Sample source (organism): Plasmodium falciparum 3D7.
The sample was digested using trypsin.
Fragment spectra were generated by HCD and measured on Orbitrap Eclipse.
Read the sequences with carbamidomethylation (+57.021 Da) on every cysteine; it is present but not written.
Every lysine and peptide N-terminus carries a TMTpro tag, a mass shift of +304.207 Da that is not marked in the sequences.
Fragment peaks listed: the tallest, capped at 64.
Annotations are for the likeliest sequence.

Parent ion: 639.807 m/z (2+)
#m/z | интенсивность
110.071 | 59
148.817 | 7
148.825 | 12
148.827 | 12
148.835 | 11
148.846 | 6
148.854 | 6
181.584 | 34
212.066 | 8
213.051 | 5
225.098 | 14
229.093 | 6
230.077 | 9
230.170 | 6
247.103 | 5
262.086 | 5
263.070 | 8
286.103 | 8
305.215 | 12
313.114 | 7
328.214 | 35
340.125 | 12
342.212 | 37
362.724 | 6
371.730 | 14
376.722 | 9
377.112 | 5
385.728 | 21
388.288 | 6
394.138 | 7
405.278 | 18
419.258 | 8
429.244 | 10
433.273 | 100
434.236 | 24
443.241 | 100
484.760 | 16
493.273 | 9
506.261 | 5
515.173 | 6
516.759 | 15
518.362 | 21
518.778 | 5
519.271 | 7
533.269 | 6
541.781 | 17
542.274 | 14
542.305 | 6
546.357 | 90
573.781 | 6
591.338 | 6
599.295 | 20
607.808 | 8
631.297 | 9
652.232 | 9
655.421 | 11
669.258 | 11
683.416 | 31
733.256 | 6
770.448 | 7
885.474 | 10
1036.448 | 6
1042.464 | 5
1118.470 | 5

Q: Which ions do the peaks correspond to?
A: b1 (433.27); b5^2 (443.24); b2 (546.36); immonium H (110.07); b3 (683.42); b5-H2O^2 (434.24); b4^2 (385.73); a2 (518.36); a1 (405.28); b6^2 (516.76); int(HS) (225.10); int(HSD) (340.13); tag ion (305.22); a3 (655.42); y6-CH4SO (669.26); b5 (885.47); precursor-NH3^2 (631.30); b4-H2O^2 (376.72); y2-NH3 (230.08); int(DM[+15.9949]) (263.07); precursor-CH4SO^2 (607.81); y3 (394.14); b4 (770.45); y6 (733.26); b7^2 (573.78); y2-H2O (229.09); y2 (247.10); int(M[+15.9949]N) (262.09); y3-NH3 (377.11)

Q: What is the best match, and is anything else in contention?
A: QIHSDM[+15.9949]NN, probability 99%

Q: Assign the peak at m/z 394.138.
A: m/z 394.138 = y3; the last 3 residues (MNN), charge 1+.

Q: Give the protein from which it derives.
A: Stomatin-like protein, putative (PF3D7_0318100, O77376), residues 367 to 374.